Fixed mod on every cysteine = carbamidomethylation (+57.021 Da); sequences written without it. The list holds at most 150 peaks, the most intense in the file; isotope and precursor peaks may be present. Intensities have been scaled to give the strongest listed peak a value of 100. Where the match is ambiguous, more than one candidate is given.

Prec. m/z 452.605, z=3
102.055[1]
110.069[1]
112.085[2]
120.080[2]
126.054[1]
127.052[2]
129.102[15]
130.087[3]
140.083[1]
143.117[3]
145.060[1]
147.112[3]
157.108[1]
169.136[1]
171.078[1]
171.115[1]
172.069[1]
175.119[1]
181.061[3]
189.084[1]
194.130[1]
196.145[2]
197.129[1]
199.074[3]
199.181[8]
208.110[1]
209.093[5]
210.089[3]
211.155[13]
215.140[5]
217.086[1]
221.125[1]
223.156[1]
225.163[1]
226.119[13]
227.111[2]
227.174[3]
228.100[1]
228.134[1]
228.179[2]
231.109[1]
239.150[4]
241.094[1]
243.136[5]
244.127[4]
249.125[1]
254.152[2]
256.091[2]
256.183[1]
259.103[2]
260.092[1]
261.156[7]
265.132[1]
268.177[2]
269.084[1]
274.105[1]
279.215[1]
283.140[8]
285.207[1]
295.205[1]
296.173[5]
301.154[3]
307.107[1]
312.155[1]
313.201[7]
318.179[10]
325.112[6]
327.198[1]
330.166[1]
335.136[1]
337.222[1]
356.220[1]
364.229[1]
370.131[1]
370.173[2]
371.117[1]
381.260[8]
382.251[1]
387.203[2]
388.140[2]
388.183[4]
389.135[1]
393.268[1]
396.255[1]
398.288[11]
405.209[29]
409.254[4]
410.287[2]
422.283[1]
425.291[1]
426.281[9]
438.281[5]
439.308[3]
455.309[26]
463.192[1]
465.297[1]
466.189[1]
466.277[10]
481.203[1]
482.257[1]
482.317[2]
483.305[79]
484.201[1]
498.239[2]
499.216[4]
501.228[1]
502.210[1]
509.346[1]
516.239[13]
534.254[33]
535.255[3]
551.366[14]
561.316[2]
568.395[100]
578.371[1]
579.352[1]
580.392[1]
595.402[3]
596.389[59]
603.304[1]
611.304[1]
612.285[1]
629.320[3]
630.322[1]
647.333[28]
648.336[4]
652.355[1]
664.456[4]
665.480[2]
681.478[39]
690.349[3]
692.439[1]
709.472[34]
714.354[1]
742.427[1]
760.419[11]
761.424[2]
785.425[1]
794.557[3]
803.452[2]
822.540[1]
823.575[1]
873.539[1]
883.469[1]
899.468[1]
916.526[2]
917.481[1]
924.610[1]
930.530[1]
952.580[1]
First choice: RVGLGILIESGNK
How sure: 0.99
Formula: C59H106N18O18
Monoisotopic mass: 1354.7932 Da
Matched intensity: 77%
Bond coverage: 10 of 12
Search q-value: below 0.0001
Protein: TRPM8 channel-associated factor 3 (LOC100358868, G1SF28)
Position in protein: 387-399
Organism: Oryctolagus cuniculus
Precursor neutral mass: 1354.793 Da
Order taken from the database: R1-G3
Peak labels: 147.11 (y1); 261.16 (y2); 318.18 (y3); 405.21 (y4); 534.25 (y5); 647.33 (y6); 760.42 (y7); 930.53 (y9); 313.20 (b3); 426.28 (b4); 483.31 (b5); 596.39 (b6); 709.47 (b7); 129.10 (y1-H2O); 130.09 (y1-NH3); 244.13 (y2-NH3); 301.15 (y3-NH3); 387.20 (y4-H2O); 388.18 (y4-NH3); 516.24 (y5-H2O); 629.32 (y6-H2O); 239.15 (b2-NH3); 120.08 (b2-NH3^2); 296.17 (b3-NH3); 409.25 (b4-NH3); 465.30 (b5-H2O); 466.28 (b5-NH3); 578.37 (b6-H2O); 579.35 (b6-NH3); 692.44 (b7-NH3); 285.21 (a3); 398.29 (a4); 455.31 (a5); 568.40 (a6); 681.48 (a7); 145.06 (internal-SG); 199.18 (internal-IL-CO); 215.14 (internal-IE-CO); 227.17 (internal-IL); 228.13 (internal-GLG); 241.09 (internal-SGN-H2O); 243.14 (internal-IE); 256.09 (internal-ESG-H2O); 259.10 (internal-SGN); 274.11 (internal-ESG); 312.16 (internal-IES-H2O); 330.17 (internal-IES); 356.22 (internal-LIE); 102.06 (imm(E)); 112.09 (imm(R-NH3)); 535.26 (y5+i); 630.32 (y6-H2O+i); 648.34 (y6+i); 761.42 (y7+i)

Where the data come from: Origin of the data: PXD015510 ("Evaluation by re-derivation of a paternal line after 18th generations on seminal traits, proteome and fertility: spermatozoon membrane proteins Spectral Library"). The sample derives from Oryctolagus cuniculus cuniculus. Pooled sperm membrane protein extracts resolved by 1D SDS-PAGE, 5 gel slices in-gel trypsin digested; nanoLC C18 30-min gradient on TripleTOF 5600, data-dependent acquisition for SWATH spectral library. Experimental condition: strain: paternal line R; material: spermatozoa. The digestion used trypsin. Mass spectrometer: TripleTOF 5600.